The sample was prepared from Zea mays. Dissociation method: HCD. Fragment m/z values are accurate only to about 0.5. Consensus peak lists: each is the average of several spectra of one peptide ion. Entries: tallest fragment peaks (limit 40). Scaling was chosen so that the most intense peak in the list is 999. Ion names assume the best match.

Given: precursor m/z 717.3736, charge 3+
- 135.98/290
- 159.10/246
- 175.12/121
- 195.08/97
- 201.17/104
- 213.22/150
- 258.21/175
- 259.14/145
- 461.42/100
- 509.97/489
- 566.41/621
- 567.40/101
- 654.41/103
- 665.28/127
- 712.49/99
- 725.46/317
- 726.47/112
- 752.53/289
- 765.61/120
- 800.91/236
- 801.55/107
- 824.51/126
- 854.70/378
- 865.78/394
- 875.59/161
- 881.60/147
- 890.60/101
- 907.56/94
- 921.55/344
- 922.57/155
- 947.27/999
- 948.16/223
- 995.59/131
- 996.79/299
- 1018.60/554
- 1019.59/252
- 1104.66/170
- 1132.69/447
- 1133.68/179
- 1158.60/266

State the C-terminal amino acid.
Arginine, R.

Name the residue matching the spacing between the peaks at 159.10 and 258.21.
The gap is 99.11, which matches valine (V), residue mass 99.07.

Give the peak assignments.
175.12 y(1) +R; 654.41 y(5); 725.46 y(6) +A; 824.51 y(7) +V; 921.55 y(8) +P; 461.42 y(8)^2+; 1018.60 y(9) +P; 509.97 y(9)^2+; 765.61 y(13)^2+; 800.91 y(14)^2+ +A; 865.78 y(15)^2+ +E; 947.27 y(16)^2+ +Y; 996.79 y(17)^2+ +V; 159.10 b(2) +SA; 258.21 b(3) +V; 890.60 b(8); 1132.69 b(10) +IE; 726.47 y(6) isotope; 922.57 y(8) isotope; 1019.59 y(9) isotope; 1133.68 b(10) isotope

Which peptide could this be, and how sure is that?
{"SAVYEALRIEPPVAMQYGR": "very strong, 99%"}

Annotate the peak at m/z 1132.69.
What appears at m/z 1132.69 is b(10), namely the first 10 residues (SAVYEALRIE), charge 1+.

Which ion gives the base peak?
The ion observed at m/z 947.27 is y(16)^2+. It represents the last 16 residues (YEALRIEPPVAMQYGR), charge 2+.

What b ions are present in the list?
b2, b3, b8 and b10.